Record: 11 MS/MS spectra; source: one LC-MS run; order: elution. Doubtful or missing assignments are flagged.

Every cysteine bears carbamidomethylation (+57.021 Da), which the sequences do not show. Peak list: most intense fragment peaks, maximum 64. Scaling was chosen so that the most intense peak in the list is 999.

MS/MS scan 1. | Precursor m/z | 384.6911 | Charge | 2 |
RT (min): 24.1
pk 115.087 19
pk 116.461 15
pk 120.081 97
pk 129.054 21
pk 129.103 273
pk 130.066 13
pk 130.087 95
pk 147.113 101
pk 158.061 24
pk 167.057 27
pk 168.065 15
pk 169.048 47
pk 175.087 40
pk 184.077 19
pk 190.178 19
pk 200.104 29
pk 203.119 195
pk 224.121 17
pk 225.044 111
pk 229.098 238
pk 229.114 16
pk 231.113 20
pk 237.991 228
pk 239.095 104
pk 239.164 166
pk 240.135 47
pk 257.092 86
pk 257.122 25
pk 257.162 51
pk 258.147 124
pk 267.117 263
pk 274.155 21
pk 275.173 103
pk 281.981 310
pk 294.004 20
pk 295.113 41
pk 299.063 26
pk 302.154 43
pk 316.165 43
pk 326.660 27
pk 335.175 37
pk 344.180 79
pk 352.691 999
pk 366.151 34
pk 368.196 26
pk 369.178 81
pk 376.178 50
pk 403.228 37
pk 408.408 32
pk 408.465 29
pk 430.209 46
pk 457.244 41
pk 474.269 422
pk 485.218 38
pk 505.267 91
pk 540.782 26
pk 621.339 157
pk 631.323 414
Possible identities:
- M(ox)FAQQK [99%]
Mass error: +5.2 ppm | Bonds covered: 5 of 5 | Protein match: Replication factor C subunit 2 (RFC2, P35250) | Stretches of unproven order: none
Fragment assignments:
  120.081 Imm-F
  129.103 y1-H2O
  130.087 y1-NH3
  147.113 y1
  231.113 b2-CH4SO
  257.162 y2-H2O
  258.147 y2-NH3
  267.117 a2
  275.173 y2
  295.113 b2
  302.154 b3-CH4SO
  352.691 precursor-CH4SO++
  366.151 b3
  376.178 precursor-NH3++
  403.228 y3
  430.209 b4-CH4SO
  457.244 y4-NH3
  474.269 y4
  621.339 y5

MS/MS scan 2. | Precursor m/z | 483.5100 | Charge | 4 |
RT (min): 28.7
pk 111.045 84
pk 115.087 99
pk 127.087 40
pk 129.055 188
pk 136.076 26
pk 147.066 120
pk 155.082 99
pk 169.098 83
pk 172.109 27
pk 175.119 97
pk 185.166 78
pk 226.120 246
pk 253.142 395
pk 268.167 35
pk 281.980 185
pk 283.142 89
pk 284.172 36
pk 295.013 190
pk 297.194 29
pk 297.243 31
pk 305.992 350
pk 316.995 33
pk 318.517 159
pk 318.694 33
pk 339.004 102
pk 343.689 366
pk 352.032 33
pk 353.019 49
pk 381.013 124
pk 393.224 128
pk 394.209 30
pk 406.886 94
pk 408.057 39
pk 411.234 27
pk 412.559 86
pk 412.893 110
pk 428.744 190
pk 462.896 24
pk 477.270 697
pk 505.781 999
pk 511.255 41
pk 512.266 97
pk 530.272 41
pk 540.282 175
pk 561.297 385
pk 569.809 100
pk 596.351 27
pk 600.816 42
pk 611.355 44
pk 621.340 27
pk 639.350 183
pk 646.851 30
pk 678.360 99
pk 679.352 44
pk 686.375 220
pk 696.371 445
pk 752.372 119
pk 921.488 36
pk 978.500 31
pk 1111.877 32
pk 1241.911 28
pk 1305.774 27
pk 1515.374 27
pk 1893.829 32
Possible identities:
- KGPQEVGPQGPAVPSGGGRR [90%]
Mass error: -1.2 ppm | Bonds covered: 11 of 19 | Protein match: Chromosome transmission fidelity protein 18 homolog (CHTF18, Q8WVB6) | Stretches of unproven order: K1-Q4, P14-R19
Fragment assignments:
  127.087 GP-CO internal
  155.082 GP internal
  169.098 b2-NH3
  175.119 y1
  226.120 PQ internal
  268.167 PAV internal
  283.142 GPQ internal
  318.517 y10+++
  343.689 y7++
  393.224 y8++
  394.209 b4-NH3
  411.234 b4
  412.559 y13+++
  412.893 y13+++ isotope
  428.744 y9++
  477.270 y10++
  505.781 y11++
  511.255 PQEVG internal
  540.282 b5
  561.297 y12-NH3++
  569.809 y12++
  611.355 a6
  621.340 b6-H2O
  639.350 b6
  646.851 y14++
  678.360 b7-H2O
  679.352 b7-NH3
  686.375 y7
  696.371 b7
  921.488 b9
  978.500 b10

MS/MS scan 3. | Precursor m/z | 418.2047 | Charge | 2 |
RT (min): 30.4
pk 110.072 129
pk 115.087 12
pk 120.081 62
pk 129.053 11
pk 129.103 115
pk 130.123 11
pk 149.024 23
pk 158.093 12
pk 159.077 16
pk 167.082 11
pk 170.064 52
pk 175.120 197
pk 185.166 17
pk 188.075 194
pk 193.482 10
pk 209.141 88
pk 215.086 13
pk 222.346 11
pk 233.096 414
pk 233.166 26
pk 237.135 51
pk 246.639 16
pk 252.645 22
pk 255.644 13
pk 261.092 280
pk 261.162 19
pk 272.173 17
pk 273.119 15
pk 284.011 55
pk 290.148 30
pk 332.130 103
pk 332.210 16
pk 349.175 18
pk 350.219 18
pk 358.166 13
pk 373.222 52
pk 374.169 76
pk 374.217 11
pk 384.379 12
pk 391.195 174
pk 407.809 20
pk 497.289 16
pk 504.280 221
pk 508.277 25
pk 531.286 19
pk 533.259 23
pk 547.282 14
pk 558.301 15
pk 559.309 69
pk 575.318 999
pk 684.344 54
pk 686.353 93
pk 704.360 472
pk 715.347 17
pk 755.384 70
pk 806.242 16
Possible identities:
- MEALTDR [99%]
Mass error: +5.1 ppm | Bonds covered: 6 of 6 | Protein match: Cell cycle checkpoint protein RAD17 (RAD17, O75943) | Stretches of unproven order: none
Fragment assignments:
  158.093 y1-NH3
  175.120 y1
  233.096 a2
  252.645 y4++
  261.092 b2
  273.119 y2-NH3
  290.148 y2
  332.130 b3
  374.169 y3-NH3
  391.195 y3
  504.280 y4
  575.318 y5
  686.353 y6-H2O
  704.360 y6
Apparently also in the isolation window: HVLFASSHTPR, charge 3, m/z 417.89; its peaks: b2 237.135, y2 272.173, b3 350.219, y3 373.222, b4 497.289, y6 684.344, y7 755.384

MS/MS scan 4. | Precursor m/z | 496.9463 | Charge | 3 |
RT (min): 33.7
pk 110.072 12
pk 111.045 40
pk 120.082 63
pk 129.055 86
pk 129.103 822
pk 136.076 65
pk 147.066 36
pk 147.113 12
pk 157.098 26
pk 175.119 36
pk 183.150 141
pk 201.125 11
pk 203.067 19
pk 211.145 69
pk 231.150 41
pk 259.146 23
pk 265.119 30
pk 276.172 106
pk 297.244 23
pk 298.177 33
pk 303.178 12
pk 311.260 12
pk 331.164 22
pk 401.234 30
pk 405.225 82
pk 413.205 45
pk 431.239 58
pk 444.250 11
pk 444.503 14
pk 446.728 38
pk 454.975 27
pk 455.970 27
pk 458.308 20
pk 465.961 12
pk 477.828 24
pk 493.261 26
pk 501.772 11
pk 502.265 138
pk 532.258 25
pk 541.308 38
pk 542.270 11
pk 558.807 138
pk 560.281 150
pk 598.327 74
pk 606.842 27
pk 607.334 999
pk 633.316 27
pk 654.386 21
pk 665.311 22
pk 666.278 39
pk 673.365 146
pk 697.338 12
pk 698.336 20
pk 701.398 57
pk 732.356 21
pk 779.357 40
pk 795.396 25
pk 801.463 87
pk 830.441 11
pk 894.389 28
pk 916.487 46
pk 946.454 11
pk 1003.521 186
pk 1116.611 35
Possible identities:
- FKPLSDKIQ(deam)QQR [95%]
Mass error: +5.0 ppm | Bonds covered: 10 of 11 | Protein match: Replication factor C subunit 4 (RFC4, P35249) | Stretches of unproven order: F1-K2
Fragment assignments:
  120.082 Imm-F
  175.119 y1
  183.150 PL-CO internal
  201.125 LS internal
  203.067 SD internal
  211.145 PL internal
  259.146 b2-NH3
  276.172 b2
  298.177 PLS internal
  303.178 y2
  331.164 SDK internal
  401.234 y6++
  405.225 y10+++
  413.205 PLSD internal
  431.239 y3
  444.250 LSDK internal
  493.261 y8-H2O++
  502.265 y8++
  542.270 y4-H2O
  558.807 y9++
  560.281 y4
  598.327 y10-H2O++
  607.334 y10++
  654.386 PLSDKI internal
  673.365 y5
  801.463 y6
  916.487 y7
  1003.521 y8
  1116.611 y9

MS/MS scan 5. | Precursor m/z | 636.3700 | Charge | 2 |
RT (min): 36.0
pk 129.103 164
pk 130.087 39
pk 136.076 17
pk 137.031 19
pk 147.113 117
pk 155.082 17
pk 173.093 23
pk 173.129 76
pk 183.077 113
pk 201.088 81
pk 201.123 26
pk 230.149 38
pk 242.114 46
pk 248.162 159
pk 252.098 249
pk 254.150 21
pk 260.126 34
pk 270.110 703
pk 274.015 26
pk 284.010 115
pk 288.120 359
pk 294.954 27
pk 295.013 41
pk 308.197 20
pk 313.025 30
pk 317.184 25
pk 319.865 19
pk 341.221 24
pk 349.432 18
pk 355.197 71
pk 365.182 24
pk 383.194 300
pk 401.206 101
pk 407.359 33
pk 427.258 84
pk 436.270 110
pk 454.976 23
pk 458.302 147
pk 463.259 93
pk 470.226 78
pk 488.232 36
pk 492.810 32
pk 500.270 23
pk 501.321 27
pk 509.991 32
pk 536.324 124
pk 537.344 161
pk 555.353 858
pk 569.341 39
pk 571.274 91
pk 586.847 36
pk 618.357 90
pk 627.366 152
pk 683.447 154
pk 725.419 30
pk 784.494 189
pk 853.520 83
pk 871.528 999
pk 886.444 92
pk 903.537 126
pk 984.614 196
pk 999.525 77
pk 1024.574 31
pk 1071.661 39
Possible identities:
- (ac)-GTSISTKPPLTK [99%]
Mass error: +9.6 ppm | Bonds covered: 10 of 11 | Protein match: Replication factor C subunit 4 (RFC4, P35249) | Stretches of unproven order: P9-L10
Fragment assignments:
  129.103 y1-H2O
  130.087 y1-NH3
  147.113 y1
  173.093 a2
  173.129 SI-CO internal
  183.077 b2-H2O
  201.088 b2
  201.123 SI internal
  230.149 y2-H2O
  248.162 y2
  260.126 a3
  270.110 b3-H2O
  288.120 b3
  308.197 PPL internal
  317.184 STK internal
  383.194 b4-H2O
  401.206 b4
  427.258 y8-H2O++
  436.270 y8++
  458.302 y4
  470.226 b5-H2O
  488.232 b5
  492.810 y9++
  536.324 y10++
  537.344 y5-H2O
  555.353 y5
  571.274 b6-H2O
  586.847 y11++
  627.366 precursor-H2O++
  683.447 y6
  784.494 y7
  853.520 y8-H2O
  871.528 y8
  984.614 y9
  1024.574 b10

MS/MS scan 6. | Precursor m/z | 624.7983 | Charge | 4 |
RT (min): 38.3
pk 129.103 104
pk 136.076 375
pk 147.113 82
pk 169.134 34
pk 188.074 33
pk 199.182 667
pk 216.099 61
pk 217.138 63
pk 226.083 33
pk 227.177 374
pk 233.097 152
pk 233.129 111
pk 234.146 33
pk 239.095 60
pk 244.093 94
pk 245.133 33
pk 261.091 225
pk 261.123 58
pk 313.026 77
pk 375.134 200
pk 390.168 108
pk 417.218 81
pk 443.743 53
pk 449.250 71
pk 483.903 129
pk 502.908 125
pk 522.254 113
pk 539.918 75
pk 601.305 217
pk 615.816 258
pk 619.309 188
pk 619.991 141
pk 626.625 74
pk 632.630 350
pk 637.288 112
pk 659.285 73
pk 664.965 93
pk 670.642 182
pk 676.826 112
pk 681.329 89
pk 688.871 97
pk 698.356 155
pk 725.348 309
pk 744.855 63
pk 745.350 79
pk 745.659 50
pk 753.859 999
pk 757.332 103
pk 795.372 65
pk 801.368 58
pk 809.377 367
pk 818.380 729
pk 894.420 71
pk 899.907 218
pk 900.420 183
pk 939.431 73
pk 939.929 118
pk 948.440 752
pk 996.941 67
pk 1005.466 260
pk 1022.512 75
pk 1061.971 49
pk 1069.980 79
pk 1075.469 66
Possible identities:
- LLMENPYEGPDSQKEKDSNSSK [99%]
Mass error: +6.2 ppm | Bonds covered: 16 of 21 | Protein match: Sister chromatid cohesion protein DCC1 (DSCC1, Q9BVC3) | Stretches of unproven order: S12-Q13, E15-K16, S18-S20
Fragment assignments:
  129.103 y1-H2O
  136.076 Imm-Y
  147.113 y1
  199.182 a2
  216.099 SQ internal
  217.138 LM-CO internal
  226.083 EN-H2O internal
  227.177 b2
  233.097 ME-CO internal
  233.129 PY-CO internal
  234.146 y2
  244.093 EN internal
  245.133 LM internal
  261.091 ME internal
  261.123 PY internal
  375.134 MEN internal
  390.168 PYE internal
  483.903 y13+++
  502.908 y14+++
  522.254 y5
  601.305 b5
  619.309 y11++
  632.630 y17+++
  637.288 y6
  670.642 y18+++
  676.826 y12++
  681.329 b6-NH3
  698.356 b6
  725.348 y13++
  744.855 y14-H2O++
  745.350 y14-NH3++
  753.859 y14++
  757.332 y20+++
  809.377 y15-H2O++
  818.380 y15++
  894.420 y8
  899.907 y16++
  939.431 y17-H2O++
  939.929 y17-NH3++
  948.440 y17++
  996.941 y18-NH3++
  1005.466 y18++
  1022.512 y9
  1069.980 y19++

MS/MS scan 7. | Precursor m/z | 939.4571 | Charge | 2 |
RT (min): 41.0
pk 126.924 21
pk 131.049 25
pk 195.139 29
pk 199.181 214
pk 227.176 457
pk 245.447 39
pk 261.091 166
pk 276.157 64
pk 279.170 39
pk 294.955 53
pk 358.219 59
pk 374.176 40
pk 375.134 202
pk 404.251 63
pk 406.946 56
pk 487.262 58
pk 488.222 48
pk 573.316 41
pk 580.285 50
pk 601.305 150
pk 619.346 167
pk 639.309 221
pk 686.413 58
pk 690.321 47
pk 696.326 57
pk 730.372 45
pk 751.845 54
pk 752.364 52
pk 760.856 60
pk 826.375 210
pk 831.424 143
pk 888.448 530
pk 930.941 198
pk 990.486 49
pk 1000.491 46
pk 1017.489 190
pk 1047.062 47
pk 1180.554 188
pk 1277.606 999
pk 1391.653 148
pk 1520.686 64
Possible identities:
- LLMENPYEGPDSQKEK [99%]
Mass error: +6.4 ppm | Bonds covered: 11 of 15 | Protein match: Sister chromatid cohesion protein DCC1 (DSCC1, Q9BVC3) | Stretches of unproven order: P10-D11, S12-Q13, E15-K16
Fragment assignments:
  199.181 a2
  227.176 b2
  261.091 ME internal
  276.157 y2
  358.219 b3
  374.176 LME internal
  375.134 MEN internal
  404.251 y3
  487.262 b4
  488.222 LMEN internal
  601.305 b5
  619.346 y5
  639.309 y11++
  696.326 y12++
  751.845 y13-H2O++
  760.856 y13++
  826.375 y14++
  831.424 y7
  888.448 y8
  930.941 precursor-NH3++
  1017.489 y9
  1180.554 y10
  1277.606 y11
  1391.653 y12
  1520.686 y13

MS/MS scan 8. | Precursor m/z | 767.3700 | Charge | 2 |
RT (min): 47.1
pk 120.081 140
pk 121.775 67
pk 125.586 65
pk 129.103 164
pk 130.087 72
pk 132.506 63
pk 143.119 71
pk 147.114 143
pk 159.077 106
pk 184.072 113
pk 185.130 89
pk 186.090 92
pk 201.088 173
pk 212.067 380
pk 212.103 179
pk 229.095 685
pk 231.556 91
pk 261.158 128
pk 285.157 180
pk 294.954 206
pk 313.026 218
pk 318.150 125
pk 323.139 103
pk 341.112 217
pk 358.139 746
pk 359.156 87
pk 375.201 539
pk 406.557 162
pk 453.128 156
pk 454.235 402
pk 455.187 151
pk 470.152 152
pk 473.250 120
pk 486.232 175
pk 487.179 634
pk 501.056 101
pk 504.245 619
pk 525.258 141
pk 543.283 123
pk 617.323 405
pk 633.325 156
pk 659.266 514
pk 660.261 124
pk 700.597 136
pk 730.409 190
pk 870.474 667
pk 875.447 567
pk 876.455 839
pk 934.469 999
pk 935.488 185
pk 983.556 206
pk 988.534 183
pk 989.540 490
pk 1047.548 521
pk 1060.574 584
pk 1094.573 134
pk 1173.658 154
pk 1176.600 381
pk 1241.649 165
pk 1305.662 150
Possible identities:
- NNEEIGM(ox)LLENNK [99%]
Mass error: +7.4 ppm | Bonds covered: 10 of 12 | Protein match: ATPase family AAA domain-containing protein 5 (ATAD5, Q96QE3) | Stretches of unproven order: G6-M7
Fragment assignments:
  129.103 y1-H2O
  130.087 y1-NH3
  147.114 y1
  212.067 b2-NH3
  229.095 b2
  261.158 y2
  318.150 IGM(ox) internal
  341.112 b3-NH3
  358.139 b3
  375.201 y3
  470.152 b4-NH3
  486.232 y4-H2O
  487.179 b4
  504.245 y4
  617.323 y5
  730.409 y6
  870.474 y8-CH4SO
  934.469 y8
  983.556 y9-CH4SO
  1047.548 y9
  1176.600 y10
  1241.649 y11-CH4SO
  1305.662 y11

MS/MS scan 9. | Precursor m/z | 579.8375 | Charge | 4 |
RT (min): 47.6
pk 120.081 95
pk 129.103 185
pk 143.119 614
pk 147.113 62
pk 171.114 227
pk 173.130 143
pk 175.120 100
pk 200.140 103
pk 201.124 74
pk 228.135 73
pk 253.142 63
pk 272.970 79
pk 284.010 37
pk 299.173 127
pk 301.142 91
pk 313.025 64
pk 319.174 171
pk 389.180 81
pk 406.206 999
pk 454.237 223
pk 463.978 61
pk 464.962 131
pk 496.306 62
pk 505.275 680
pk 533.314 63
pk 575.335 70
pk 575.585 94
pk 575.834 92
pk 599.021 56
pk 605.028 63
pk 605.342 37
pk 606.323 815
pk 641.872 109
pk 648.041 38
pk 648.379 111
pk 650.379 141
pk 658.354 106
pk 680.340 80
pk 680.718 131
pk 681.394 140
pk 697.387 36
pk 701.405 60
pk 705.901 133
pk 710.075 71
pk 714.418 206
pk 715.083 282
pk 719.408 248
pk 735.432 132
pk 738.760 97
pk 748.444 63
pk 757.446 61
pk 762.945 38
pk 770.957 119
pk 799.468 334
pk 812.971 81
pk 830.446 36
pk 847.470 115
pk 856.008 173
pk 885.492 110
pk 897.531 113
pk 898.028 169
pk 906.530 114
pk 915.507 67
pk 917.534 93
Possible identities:
- GIQVVREKVKNFAQLTVSGSR [90%]
Mass error: +5.8 ppm | Bonds covered: 9 of 20 | Protein match: Replication factor C subunit 4 (RFC4, P35249) | Stretches of unproven order: G1-I2, V4-A13, G19-S20
Fragment assignments:
  120.081 Imm-F
  143.119 a2
  171.114 b2
  173.130 TV-CO internal
  175.120 y1
  200.140 QV-CO internal
  201.124 TV internal
  228.135 QV internal
  253.142 y5++
  299.173 b3
  319.174 y3
  389.180 y4-NH3
  406.206 y4
  496.306 b9-H2O++
  505.275 y5
  533.314 b14+++
  575.335 precursor-H2O++++
  575.585 precursor-NH3++++
  575.834 precursor-NH3++++ isotope
  606.323 y6
  719.408 y7
  735.432 b13++
  799.468 b14++
  830.446 y8-NH3
  847.470 y8
  856.008 b15++
  897.531 b16-H2O++
  898.028 b16-H2O++ isotope
  906.530 b16++

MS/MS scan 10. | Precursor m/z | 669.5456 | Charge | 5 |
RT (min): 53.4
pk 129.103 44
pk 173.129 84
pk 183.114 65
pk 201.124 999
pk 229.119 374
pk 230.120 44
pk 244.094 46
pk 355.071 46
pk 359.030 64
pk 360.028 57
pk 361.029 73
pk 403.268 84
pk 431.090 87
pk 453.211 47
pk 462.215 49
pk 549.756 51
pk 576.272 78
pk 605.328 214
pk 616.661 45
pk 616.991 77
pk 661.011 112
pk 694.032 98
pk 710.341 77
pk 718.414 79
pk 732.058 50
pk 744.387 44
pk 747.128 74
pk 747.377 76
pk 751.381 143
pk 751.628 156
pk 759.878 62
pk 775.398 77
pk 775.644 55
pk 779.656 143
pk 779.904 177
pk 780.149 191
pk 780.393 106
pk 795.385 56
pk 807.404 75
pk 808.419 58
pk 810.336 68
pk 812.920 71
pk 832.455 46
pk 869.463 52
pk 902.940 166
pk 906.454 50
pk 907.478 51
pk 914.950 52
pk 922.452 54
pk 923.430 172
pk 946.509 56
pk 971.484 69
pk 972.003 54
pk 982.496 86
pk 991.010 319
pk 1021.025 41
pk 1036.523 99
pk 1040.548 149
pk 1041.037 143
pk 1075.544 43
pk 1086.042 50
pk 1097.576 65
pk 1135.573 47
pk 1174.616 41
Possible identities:
- DLIDEGHAATQLVN(deam)QLHDVVVENNLSDKQK [60%]
- DLIDEGHAATQLVNQ(deam)LHDVVVENNLSDKQK [30%]
The peaks do not settle the modification site.
Protein match: Replication factor C subunit 4 (RFC4, P35249)
Fragment assignments (best match):
  129.103 y1-H2O
  201.124 a2
  229.119 b2
  244.094 N(deam)Q internal
  403.268 y3
  576.272 b11++
  605.328 y5
  661.011 y17+++
  694.032 y18+++
  718.414 y6
  744.387 y13++
  795.385 b15-NH3++
  812.920 y14++
  832.455 y7
  869.463 y15++
  946.509 y8
  982.496 y17-NH3++
  991.010 y17++
  1040.548 y18++
  1075.544 y9
  1174.616 y10

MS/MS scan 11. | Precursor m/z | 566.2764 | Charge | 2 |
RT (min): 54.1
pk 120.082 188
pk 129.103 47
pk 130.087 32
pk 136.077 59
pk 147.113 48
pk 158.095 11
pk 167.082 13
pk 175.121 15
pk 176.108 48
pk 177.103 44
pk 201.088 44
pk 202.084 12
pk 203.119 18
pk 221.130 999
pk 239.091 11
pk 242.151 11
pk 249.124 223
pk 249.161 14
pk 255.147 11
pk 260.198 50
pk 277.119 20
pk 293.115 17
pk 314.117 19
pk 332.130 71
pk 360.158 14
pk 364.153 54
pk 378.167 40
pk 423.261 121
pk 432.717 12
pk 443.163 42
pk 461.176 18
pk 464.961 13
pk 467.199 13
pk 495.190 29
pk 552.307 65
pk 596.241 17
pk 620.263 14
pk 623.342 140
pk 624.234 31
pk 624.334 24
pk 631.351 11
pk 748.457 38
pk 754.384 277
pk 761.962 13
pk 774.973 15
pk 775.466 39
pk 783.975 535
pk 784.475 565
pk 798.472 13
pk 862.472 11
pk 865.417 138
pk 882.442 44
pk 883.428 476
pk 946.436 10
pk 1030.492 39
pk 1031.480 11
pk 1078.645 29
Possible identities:
- TFQ(deam)MAEYLK [99%]
Mass error: +5.7 ppm | Bonds covered: 8 of 8 | Protein match: Replication factor C subunit 2 (RFC2, P35250) | Stretches of unproven order: none
Fragment assignments:
  120.082 Imm-F
  129.103 y1-H2O
  130.087 y1-NH3
  136.077 Imm-Y
  147.113 y1
  201.088 AE internal
  221.130 a2
  249.124 b2
  260.198 y2
  277.119 FQ(deam) internal
  293.115 EY internal
  332.130 Q(deam)MA internal
  360.158 b3-H2O
  364.153 AEY internal
  378.167 b3
  423.261 y3
  495.190 MAEY internal
  552.307 y4
  623.342 y5
  754.384 y6
  865.417 y7-H2O
  883.428 y7
  1030.492 y8

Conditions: organism=Homo sapiens. Proteolytic enzyme: trypsin. Spectra were acquired by HCD fragmentation.